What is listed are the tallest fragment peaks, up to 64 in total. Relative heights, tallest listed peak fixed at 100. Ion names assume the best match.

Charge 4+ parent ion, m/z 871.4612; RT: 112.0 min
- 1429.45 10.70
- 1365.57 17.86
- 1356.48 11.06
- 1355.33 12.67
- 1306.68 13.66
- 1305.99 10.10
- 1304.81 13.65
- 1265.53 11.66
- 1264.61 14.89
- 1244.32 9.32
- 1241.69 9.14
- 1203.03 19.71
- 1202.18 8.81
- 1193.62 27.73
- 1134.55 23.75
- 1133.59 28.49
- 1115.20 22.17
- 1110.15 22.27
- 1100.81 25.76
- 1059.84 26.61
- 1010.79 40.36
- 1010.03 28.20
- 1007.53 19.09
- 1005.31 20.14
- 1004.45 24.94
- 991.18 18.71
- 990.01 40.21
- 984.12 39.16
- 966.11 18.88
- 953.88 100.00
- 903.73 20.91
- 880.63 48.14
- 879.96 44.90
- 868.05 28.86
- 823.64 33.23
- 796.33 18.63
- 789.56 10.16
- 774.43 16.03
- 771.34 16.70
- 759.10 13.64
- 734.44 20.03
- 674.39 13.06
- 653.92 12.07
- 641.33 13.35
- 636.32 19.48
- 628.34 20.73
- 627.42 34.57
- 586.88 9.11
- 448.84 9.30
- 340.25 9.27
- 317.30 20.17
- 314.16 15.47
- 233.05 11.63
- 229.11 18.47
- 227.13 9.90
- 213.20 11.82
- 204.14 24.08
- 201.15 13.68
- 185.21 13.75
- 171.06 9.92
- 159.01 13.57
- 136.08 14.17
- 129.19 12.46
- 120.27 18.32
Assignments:
m/z 204.14: y2+ +GK
m/z 317.30: y3+ +I
m/z 627.42: y7+
m/z 774.43: y8+ +F
m/z 1133.59: y11+ +EDD
m/z 1264.61: y12+ +M
m/z 1365.57: y13+ +T
m/z 789.56: y15++ +IV
m/z 984.12: y18++ +EIF
m/z 213.20: b2+ +VI
m/z 796.33: b7+
m/z 1193.62: b11+
m/z 1306.68: b12+ +I
m/z 653.92: b12++
m/z 759.10: b14++ +PL
m/z 823.64: b15++ +E
m/z 879.96: b16++ +I
m/z 953.88: b17++ +F
m/z 636.32: b17+++
m/z 1010.03: b18++ +I
m/z 1059.84: b19++ +V
m/z 1110.15: b20++ +T
m/z 1355.33: b24++
m/z 129.19: y1-H2O+
m/z 641.33: b6-H2O+
m/z 185.21: a2+
m/z 314.16: a3+ or y7++
m/z 1134.55: y11+ isotope
m/z 1265.53: y12+ isotope
Putative peptide: VIEESTHKPTAIPLEIFIVTMEDDFPGGVIGK [99%]
Chemical formula: C159H252N36O49S; Monoisotopic mass: 3481.8055 Da; Precursor error: +2.9 ppm; Intensity explained: 52%; Cleavages seen: 16 of 31; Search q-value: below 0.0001; Neutral mass: 3481.816 Da

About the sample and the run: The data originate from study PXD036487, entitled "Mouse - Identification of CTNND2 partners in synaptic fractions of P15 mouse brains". The sample comes from Mus musculus. Brain subcellular fractionation gave CHAPS-solubilised synaptic membranes; co-IP used anti-CTNND2 or IgG cross-linked to protein G magnetic beads; on-bead trypsin/LysC digestion; C18 StageTip desalting; LC-MS/MS on an Orbitrap Fusion. Conditions of this sample: strain: Swiss; material: brain synaptic membrane fraction; time: postnatal day 15. Proteolysis was carried out with trypsin. Fragment spectra were generated by HCD and measured on Orbitrap Fusion. The fragment scans are low resolution (about ±0.5 m/z).